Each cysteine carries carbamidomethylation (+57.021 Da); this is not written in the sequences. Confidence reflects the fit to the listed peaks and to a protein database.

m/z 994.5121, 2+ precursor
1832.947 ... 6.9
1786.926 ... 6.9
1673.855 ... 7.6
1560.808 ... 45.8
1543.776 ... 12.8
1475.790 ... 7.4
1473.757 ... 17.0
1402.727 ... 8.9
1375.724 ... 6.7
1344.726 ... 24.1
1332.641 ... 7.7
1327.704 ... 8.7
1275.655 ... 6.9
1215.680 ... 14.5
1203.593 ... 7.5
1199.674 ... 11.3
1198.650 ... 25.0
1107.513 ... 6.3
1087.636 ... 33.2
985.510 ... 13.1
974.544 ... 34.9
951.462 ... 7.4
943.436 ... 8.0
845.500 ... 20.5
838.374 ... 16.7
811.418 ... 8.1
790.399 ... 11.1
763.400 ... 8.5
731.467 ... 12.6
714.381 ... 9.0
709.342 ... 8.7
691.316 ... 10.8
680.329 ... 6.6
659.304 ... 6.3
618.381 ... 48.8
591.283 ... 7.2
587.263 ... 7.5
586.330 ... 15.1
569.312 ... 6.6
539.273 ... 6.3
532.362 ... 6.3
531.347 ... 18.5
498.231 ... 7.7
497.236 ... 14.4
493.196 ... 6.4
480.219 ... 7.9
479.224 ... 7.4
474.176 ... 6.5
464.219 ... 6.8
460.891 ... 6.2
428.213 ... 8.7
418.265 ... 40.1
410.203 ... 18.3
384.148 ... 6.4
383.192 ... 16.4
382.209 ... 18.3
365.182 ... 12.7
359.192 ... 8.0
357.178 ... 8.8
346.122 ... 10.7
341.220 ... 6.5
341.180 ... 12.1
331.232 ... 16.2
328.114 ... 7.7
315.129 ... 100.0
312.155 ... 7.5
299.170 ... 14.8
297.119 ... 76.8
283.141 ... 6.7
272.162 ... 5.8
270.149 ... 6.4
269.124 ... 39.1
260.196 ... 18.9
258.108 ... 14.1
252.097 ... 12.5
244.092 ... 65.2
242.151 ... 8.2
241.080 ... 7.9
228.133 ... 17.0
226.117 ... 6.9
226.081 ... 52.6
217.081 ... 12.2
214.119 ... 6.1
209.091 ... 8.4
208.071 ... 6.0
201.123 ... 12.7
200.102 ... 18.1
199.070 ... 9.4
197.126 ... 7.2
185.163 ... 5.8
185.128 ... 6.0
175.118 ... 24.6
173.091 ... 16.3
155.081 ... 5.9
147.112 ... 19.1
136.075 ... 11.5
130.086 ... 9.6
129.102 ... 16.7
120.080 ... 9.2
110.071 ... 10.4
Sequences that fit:
#1 ENALSEEQLENLSLSAIK, probability 0.99
PTMs: none
Molecular formula: C84H142N22O33
Monoisotopic mass: 1987.0110 Da
Precursor mass error: -0.7 ppm
Bonds covered: 16 of 17
Measured neutral mass: 1987.010 Da
Annotated peaks: 129.10 (y1-H2O) | 130.09 (y1-NH3) | 147.11 (y1) | 185.13 (internal AL) | 199.07 (internal SE-H2O) | 201.12 (internal LS) | 217.08 (internal SE) | 226.08 (b2-H2O) | 228.13 (internal NL) | 242.15 (internal QL) | 244.09 (b2) | 258.11 (internal EQ) | 260.20 (y2) | 272.16 (internal ALS) | 297.12 (b3-H2O) | 299.17 (internal NAL) | 315.13 (b3) | 328.11 (internal SEE-H2O) | 331.23 (y3) | 346.12 (internal SEE) | 357.18 (internal LEN) | 359.19 (internal SLSA) | 410.20 (b4-H2O) | 418.27 (y4) | 428.21 (b4) | 497.24 (b5-H2O) | 531.35 (y5) | 618.38 (y6) | 731.47 (y7) | 845.50 (y8) | 974.54 (y9) | 985.51 (p-H2O^2) | 1087.64 (y10) | 1198.65 (y11-NH3) | 1215.68 (y11) | 1327.70 (y12-NH3) | 1344.73 (y12) | 1473.76 (y13) | 1543.78 (y14-NH3) | 1560.81 (y14)

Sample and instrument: Sample origin: Arabidopsis thaliana. The study asks how blue light intensity reaches the Arabidopsis circadian clock, showing that CRY2 binds the clock protein PRR9 and limits its phosphorylation. Immunoprecipitation-mass spectrometry of PRR9-GFP from blue-light-exposed transgenic seedlings, in biological replicates, was used to map in vivo PRR9 phosphorylation sites. The proteins had been digested by trypsin. Instrument: Orbitrap Fusion Lumos (fragmentation by HCD).